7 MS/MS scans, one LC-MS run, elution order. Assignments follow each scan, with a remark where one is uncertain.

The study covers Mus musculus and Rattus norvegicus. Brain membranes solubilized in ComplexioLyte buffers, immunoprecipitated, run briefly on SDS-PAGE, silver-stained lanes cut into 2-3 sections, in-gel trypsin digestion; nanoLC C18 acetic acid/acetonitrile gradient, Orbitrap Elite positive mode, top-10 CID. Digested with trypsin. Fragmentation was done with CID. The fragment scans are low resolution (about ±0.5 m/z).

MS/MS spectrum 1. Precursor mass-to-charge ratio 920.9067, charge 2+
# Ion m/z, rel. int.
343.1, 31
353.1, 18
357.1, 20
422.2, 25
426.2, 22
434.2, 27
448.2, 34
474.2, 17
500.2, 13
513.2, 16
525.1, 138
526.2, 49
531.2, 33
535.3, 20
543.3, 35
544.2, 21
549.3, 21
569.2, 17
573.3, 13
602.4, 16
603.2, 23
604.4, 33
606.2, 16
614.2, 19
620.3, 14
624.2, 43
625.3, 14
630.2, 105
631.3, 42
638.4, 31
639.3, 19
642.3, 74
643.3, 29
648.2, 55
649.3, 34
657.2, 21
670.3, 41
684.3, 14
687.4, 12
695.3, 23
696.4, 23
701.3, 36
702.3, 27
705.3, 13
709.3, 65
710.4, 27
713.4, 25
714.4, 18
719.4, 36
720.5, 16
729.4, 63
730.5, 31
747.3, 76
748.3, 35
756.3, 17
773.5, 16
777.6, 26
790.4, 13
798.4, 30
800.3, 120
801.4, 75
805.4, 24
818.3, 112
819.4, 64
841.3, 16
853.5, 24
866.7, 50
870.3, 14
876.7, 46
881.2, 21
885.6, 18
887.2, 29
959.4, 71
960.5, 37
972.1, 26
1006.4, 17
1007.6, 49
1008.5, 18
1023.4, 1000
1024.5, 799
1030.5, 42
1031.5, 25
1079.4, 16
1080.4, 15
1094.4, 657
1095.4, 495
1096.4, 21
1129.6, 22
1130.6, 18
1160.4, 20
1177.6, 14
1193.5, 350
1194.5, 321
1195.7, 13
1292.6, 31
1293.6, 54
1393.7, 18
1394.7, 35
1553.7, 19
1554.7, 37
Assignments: {"y3 +C[Carbamidomethyl]SR": 422.2, "y5 +TM[Oxidation]": 670.3, "y6 +Q": 798.4, "y8 +PQ": 1023.4, "y9 +A": 1094.4, "y10 +V": 1193.5, "y11 +V": 1292.6, "b3 +C[Propionamide]IC[Carbamidomethyl]": 448.2, "b4 +T": 549.3, "b5 +V": 648.2, "b6 +V": 747.3, "b7 +A": 818.3, "b4-H2O": 531.2, "b5-H2O": 630.2, "b7-H2O": 800.3, "a6": 719.4, "b5-H2O isotope": 631.3, "b6 isotope": 748.3, "b7-H2O isotope": 801.4, "b7 isotope": 819.4, "y8 isotope": 1024.5, "y9 isotope": 1095.4, "y10 isotope": 1194.5}
ID: C[Propionamide]IC[Carbamidomethyl]TVVAPQQTM[Oxidation]C[Carbamidomethyl]SR - 0.75

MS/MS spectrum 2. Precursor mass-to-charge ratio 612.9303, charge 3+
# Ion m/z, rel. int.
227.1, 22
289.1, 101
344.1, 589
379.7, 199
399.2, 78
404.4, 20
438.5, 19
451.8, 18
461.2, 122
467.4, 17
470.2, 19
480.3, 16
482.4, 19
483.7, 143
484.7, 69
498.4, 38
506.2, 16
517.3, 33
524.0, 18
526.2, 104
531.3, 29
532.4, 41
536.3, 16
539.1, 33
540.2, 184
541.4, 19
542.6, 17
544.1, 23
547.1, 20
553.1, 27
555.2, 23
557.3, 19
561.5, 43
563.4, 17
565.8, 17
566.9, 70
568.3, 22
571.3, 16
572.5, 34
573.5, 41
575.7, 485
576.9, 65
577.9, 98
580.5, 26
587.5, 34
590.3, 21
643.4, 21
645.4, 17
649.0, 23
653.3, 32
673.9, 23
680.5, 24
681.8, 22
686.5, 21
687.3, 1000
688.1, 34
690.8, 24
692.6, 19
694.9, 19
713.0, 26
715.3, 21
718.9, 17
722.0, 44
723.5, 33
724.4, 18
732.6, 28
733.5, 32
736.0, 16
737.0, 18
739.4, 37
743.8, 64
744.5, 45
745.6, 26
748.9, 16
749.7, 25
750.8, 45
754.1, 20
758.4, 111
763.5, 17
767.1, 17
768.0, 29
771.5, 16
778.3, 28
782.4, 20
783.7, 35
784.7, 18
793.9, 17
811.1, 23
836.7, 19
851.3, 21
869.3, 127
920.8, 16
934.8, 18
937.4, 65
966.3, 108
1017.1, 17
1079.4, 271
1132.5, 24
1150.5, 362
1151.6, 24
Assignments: {"y2 +NR": 289.1, "y4 +GD": 461.2, "y5 +E": 590.3, "y6 +P": 687.3, "y6 2+": 344.1, "y7 +A": 758.4, "y7 2+": 379.7, "b5": 653.3, "b7 +TD": 869.3, "b8 +P": 966.3, "b8 2+": 483.7, "b9 +L": 1079.4, "b9 2+": 540.2, "b10 +A": 1150.5, "b10 2+": 575.7, "b7-H2O": 851.3, "b10-H2O": 1132.5, "y6 isotope": 688.1, "b10 isotope": 1151.6}
ID: [Formyl]-FGSWM[Oxidation]TDPLAPEGDNR - 0.75; FGS[Formyl]WM[Oxidation]TDPLAPEGDNR - 0.10

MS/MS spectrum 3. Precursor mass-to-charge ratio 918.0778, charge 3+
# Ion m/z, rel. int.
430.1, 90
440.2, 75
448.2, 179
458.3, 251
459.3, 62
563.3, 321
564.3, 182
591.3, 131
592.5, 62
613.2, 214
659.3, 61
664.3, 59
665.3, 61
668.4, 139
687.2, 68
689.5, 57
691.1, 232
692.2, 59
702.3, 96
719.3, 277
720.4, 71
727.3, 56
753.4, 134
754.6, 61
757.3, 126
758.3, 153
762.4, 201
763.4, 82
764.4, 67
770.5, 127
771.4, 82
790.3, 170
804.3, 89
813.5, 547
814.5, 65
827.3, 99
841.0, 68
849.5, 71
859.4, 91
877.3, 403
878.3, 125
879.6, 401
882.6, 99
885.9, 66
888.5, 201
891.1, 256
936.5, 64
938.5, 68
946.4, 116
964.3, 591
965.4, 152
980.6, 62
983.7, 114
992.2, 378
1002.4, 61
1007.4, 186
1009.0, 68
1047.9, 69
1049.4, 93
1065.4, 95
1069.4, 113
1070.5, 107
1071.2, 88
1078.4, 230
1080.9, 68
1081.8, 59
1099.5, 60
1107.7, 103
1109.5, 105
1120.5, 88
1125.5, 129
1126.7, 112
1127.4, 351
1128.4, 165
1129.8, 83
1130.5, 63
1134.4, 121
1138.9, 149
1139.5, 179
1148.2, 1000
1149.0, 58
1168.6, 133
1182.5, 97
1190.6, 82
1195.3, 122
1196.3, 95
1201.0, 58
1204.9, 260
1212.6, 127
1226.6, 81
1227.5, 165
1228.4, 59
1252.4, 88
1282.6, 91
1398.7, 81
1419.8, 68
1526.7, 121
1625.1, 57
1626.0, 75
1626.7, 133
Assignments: {"y5": 591.3, "y6 +Q": 719.3, "y7 +A": 790.3, "y8 +S": 877.3, "y9 +S": 964.3, "y10 +Y": 1127.4, "y11 +V": 1226.6, "y17 2+": 992.2, "y18 2+ +N": 1049.4, "y19 2+ +T": 1099.5, "y20 2+ +P": 1148.2, "y21 2+ +L": 1204.9, "y23 2+ +GV": 1282.6, "b5": 458.3, "b8 +PTN": 770.5, "b11 +PEE": 1125.5, "b11 2+": 563.3, "b12 +S": 1212.6, "b13 +W": 1398.7, "b14 +Q": 1526.7, "b15 2+ +V": 813.5, "b17 2+ +YS": 938.5, "y6-NH3": 702.3, "y9-H2O": 946.4, "b5-H2O": 440.2, "b8-NH3": 753.4, "b9-H2O": 849.5, "b5 isotope": 459.3, "y6 isotope": 720.4, "b8 isotope": 771.4, "y8 isotope": 878.3, "y9 isotope": 965.4, "b11 isotope": 1126.7, "y10 isotope": 1128.4}
ID: STGVLPTNPEESWQVYSSAQDS[Formyl]EGR - 0.70; STGVLPTNPEESWQVYSS[Formyl]AQDSEGR - 0.05

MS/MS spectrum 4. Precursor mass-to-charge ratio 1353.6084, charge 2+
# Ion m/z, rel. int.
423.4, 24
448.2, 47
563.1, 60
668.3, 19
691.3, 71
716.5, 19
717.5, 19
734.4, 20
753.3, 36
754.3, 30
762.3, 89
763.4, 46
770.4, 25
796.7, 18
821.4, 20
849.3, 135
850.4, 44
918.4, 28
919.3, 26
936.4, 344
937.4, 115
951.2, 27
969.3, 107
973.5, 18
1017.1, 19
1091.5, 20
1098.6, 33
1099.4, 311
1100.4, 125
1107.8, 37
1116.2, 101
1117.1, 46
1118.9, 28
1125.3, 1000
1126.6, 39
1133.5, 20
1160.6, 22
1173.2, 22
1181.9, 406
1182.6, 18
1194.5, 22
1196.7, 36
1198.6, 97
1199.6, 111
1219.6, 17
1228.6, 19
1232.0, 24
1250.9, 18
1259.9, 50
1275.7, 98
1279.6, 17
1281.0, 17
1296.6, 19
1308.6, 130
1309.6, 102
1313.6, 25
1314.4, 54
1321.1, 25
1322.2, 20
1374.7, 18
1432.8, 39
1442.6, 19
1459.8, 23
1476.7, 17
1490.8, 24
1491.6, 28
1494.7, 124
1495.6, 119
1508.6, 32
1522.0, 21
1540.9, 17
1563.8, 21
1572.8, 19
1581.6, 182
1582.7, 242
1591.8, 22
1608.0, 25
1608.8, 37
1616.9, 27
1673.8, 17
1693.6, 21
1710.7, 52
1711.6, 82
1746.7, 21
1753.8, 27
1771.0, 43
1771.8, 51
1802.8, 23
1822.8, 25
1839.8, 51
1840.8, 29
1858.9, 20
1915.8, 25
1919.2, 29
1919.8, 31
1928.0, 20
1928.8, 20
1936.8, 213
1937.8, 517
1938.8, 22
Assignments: {"y4": 448.2, "y5 +D": 563.1, "y6 +Q": 691.3, "y7 +A": 762.3, "y8 +S": 849.3, "y9 +S": 936.4, "y10 +Y": 1099.4, "y11 +V": 1198.6, "y14 +S[Dehydrated]WQ": 1581.6, "y15 +E": 1710.7, "y17 +PE": 1936.8, "y17 2+": 969.3, "y21 2+": 1181.9, "b8": 770.4, "b12": 1194.5, "b14 +WQ": 1508.6, "y12-H2O": 1308.6, "y13-H2O": 1494.7, "y15-NH3": 1693.6, "y17-NH3": 1919.8, "y20-H2O 2+": 1116.2, "b8-NH3": 753.3, "b14-NH3": 1491.6, "b16-NH3": 1753.8, "y20 2+ or b11": 1125.3, "y7 isotope": 763.4, "y9 isotope": 937.4, "y10 isotope": 1100.4, "y12-H2O isotope": 1309.6}
ID: STGVLPTNPEES[Dehydrated]WQVYSSAQDSEGR - 0.35; STGVLPTNPEE[Dehydrated]SWQVYSSAQDSEGR - 0.05

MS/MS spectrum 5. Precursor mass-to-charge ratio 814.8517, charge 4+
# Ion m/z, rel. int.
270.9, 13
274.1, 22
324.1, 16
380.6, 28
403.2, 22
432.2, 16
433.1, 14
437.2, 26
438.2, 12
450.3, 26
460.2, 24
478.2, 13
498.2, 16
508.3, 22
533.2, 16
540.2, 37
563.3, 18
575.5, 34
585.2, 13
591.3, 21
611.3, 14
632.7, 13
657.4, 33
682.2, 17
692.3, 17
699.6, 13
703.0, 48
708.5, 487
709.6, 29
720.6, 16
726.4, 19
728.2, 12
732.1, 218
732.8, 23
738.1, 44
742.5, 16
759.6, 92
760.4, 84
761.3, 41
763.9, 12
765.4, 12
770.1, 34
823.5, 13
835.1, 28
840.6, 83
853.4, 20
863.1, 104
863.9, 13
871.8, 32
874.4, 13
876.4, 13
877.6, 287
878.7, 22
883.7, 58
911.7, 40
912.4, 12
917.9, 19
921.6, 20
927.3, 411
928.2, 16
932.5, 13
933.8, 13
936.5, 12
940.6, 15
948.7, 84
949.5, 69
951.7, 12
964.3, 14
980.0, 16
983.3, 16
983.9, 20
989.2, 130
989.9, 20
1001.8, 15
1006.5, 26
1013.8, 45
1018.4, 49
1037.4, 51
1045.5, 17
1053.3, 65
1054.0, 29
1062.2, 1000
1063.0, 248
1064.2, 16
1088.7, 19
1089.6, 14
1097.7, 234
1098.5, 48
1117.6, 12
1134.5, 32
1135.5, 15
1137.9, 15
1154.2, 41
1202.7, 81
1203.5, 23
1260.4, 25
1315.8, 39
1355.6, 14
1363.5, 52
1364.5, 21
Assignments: {"y3 +NNR": 403.2, "y4 +H": 540.2, "y5 +Y": 703.0, "y6 2+ +G": 380.6, "y13 2+": 863.1, "y15 2+ +GD": 948.7, "y17 2+ +PE": 1062.2, "y17 3+": 708.5, "y18 2+ +A": 1097.7, "y18 3+": 732.1, "y20 2+ +PL": 1202.7, "y21 3+ +D": 840.6, "y23 3+ +MT[Formyl]": 927.3, "b6": 738.1, "b10": 1134.5, "b7-H2O": 835.1, "y22-H2O 3+ or y22-NH3 3+": 877.6, "y8-NH3 or y24 3+": 989.2, "b10 isotope": 1135.5}
ID: FGSWMT[Formyl]DPLAPEGDNRVWYMDGYHNNR - 0.85
Matched intensity: 60%; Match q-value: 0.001

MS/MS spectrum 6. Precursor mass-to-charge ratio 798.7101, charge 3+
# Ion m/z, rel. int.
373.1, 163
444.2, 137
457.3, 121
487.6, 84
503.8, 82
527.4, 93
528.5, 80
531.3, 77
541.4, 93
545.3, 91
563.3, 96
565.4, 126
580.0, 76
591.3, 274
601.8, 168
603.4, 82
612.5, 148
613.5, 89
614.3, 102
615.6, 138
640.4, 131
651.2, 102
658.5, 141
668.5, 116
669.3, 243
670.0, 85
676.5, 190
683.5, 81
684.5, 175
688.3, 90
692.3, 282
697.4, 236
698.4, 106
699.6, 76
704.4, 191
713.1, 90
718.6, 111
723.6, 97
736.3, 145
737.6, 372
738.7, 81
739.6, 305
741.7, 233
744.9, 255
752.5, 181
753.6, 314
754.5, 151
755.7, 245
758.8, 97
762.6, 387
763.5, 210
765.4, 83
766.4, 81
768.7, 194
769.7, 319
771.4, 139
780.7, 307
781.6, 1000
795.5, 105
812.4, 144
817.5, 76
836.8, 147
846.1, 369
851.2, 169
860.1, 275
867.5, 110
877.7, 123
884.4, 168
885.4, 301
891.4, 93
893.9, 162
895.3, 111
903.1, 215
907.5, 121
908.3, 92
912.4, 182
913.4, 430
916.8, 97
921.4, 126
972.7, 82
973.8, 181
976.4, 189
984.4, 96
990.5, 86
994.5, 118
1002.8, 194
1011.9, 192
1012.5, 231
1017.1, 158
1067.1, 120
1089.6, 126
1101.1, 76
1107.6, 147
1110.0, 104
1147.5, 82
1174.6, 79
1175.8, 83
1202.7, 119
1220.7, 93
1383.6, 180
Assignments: {"y7": 669.3, "y9 +T[Formyl]N": 912.4, "y11 +YV": 1174.6, "y14 2+ +GTL": 723.6, "y16 2+ +IC[Carbamidomethyl]": 860.1, "y17 2+ +I": 916.8, "b6": 563.3, "b7 +I": 676.5, "b11": 1107.6, "b12 +L": 1220.7, "b13 +Y": 1383.6, "b13 2+": 692.3, "b18 2+": 973.8, "y8-H2O": 765.4, "b8-H2O": 771.4, "b6-H2O or b11-H2O 2+": 545.3}
ID: SAGEAFIIC[Carbamidomethyl]GTLYVT[Formyl]NGYSGGTK - 0.35

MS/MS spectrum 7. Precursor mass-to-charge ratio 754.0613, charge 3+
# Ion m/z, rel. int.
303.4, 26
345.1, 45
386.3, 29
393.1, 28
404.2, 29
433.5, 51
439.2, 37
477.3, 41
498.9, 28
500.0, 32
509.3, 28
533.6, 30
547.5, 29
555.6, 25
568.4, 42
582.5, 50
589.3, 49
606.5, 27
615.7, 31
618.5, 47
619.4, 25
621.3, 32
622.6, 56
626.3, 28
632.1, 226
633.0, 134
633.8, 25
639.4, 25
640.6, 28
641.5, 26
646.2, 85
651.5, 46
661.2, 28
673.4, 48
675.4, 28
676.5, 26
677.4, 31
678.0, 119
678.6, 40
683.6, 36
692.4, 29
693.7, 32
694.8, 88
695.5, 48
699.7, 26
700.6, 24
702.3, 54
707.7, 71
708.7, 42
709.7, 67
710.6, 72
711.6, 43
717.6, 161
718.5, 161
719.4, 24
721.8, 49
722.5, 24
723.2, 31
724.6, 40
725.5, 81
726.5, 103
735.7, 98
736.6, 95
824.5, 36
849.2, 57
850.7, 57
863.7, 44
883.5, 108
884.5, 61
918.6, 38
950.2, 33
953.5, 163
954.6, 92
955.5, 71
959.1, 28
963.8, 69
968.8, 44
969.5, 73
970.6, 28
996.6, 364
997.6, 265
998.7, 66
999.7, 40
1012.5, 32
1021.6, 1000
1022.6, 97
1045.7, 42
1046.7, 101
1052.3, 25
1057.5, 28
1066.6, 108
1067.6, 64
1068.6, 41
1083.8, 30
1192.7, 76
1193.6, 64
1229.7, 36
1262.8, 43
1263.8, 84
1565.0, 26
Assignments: {"y4": 404.2, "y6 +YK": 695.5, "y7 +E": 824.5, "y8 +E": 953.5, "y9 +L": 1066.6, "y11 +PV": 1262.8, "y11 2+": 632.1, "b5": 675.4, "b17 2+": 1021.6, "y6-H2O": 677.4, "y8 isotope": 954.6, "y9 isotope": 1067.6}
ID: M[Oxidation]DE[Methyl]LRPLIPVLEEYKADAK - 0.40; M[Oxidation]DELR[Methyl]PLIPVLEEYKADAK - 0.30; M[Oxidation]D[Methyl]ELRPLIPVLEEYKADAK - 0.10